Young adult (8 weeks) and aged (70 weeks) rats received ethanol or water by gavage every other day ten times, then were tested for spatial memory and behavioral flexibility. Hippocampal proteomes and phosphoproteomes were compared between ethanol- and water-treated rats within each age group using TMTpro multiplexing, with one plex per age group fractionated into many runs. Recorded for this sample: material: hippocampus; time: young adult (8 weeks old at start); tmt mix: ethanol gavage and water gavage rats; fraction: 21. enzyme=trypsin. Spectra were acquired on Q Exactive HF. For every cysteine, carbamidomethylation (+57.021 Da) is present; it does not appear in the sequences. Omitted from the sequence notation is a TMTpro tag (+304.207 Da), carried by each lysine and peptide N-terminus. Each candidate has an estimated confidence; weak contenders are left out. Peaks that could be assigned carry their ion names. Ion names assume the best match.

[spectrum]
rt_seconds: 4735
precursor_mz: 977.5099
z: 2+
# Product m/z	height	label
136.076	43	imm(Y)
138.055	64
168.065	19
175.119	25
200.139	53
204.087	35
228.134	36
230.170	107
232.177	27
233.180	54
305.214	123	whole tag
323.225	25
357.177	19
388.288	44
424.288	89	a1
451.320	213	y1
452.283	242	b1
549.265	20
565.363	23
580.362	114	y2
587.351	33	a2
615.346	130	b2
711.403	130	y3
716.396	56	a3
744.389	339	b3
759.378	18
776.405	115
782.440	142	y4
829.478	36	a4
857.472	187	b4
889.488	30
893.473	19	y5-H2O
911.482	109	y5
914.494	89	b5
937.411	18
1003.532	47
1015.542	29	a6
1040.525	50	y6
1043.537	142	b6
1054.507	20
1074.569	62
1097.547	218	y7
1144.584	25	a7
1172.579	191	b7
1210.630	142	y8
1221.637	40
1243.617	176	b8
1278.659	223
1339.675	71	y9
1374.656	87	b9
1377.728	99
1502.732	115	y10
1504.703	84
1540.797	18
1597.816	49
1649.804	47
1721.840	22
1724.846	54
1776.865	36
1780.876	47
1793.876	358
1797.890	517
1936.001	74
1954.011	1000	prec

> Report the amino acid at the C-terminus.
Lysine, written K.

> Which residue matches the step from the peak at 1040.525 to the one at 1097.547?
A gap of 57.022 fits glycine (G), residue mass 57.021.

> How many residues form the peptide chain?
Residues: 11.

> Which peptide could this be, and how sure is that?
FYELGEEAMEK
Est. probability: 0.99

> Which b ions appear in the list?
b1, b2, b3, b4, b5, b6, b7, b8 and b9.

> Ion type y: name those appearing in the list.
y1, y2, y3, y4, y5, y6, y7, y8, y9 and y10.

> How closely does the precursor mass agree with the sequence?
A theoretical m/z of 977.5098 puts the error at +0.1 ppm.